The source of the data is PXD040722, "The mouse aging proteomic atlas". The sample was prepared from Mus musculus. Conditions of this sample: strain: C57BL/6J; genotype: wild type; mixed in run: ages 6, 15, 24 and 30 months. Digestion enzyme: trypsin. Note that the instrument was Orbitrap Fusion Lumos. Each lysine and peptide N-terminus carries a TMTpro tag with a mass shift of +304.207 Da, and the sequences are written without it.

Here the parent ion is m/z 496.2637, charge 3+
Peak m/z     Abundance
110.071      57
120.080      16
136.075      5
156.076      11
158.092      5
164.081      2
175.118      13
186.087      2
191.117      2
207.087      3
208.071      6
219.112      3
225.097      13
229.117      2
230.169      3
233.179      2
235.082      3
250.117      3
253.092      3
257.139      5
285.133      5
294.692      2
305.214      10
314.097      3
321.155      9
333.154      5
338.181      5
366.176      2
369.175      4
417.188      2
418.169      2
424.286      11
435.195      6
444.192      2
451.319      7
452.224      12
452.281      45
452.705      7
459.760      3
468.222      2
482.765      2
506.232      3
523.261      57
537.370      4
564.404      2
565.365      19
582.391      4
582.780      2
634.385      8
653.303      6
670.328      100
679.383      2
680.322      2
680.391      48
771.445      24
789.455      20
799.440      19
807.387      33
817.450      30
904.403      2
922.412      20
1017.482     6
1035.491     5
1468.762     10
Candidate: FLN[Deamidated]HFANYR
Estimated confidence: 0.99
Bonds covered: 8 of 8
Fragment assignments: [(175.118, "y1"), (338.181, "y2"), (452.224, "y3"), (523.261, "y4"), (670.328, "y5"), (807.387, "y6"), (922.412, "y7"), (1035.491, "y8"), (452.281, "b1"), (565.365, "b2"), (680.391, "b3"), (817.450, "b4"), (482.765, "b5^2"), (158.092, "y1-17"), (321.155, "y2-17"), (435.195, "y3-17"), (506.232, "y4-17"), (653.303, "y5-17"), (799.440, "b4-18"), (424.286, "a1"), (537.370, "a2"), (789.455, "a4"), (186.087, "internal-AN"), (191.117, "internal-FA-28"), (219.112, "internal-FA"), (225.097, "internal-N[Deamidated]H-28"), (229.117, "internal-LN[Deamidated]"), (253.092, "internal-N[Deamidated]H"), (257.139, "internal-HF-28"), (285.133, "internal-HF"), (333.154, "internal-FAN"), (366.176, "internal-LN[Deamidated]H"), (110.071, "immonium H"), (120.080, "immonium F"), (136.075, "immonium Y"), (305.214, "cleaved tag")]